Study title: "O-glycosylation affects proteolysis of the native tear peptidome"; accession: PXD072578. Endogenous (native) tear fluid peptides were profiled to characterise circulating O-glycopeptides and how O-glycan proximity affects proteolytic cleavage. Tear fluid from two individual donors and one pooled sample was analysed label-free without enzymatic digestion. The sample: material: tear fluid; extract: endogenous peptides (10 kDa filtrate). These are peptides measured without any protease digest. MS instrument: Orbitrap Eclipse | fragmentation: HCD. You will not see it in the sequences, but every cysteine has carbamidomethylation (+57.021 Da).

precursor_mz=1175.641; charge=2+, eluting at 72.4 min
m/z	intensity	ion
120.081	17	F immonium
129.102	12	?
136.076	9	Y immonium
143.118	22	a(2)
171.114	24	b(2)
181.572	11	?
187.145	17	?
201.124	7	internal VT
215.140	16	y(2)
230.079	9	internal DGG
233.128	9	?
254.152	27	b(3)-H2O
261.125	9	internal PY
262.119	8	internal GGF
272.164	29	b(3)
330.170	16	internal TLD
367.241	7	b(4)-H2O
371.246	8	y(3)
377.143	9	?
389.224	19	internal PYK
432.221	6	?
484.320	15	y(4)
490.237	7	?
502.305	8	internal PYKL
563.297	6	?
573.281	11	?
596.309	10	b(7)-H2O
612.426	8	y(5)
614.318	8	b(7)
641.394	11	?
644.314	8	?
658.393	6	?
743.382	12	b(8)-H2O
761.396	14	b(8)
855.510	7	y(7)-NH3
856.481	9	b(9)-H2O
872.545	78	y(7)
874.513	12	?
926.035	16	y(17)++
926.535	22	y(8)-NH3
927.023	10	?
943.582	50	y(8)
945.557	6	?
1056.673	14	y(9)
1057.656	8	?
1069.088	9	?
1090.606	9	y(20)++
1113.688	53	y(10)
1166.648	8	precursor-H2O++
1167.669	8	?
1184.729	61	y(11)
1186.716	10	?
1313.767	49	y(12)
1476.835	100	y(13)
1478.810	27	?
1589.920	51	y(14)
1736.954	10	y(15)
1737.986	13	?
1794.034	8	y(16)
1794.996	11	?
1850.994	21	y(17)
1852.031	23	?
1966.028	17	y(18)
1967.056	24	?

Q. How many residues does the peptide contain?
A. Its length is 22 residues.

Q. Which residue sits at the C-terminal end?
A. Valine, V.

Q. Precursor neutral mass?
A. In daltons, 2349.267, from (m/z − 1.00728) × 2.

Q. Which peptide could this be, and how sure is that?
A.
- AVTLDGGFIYEAGLAPYKLRPV, almost certain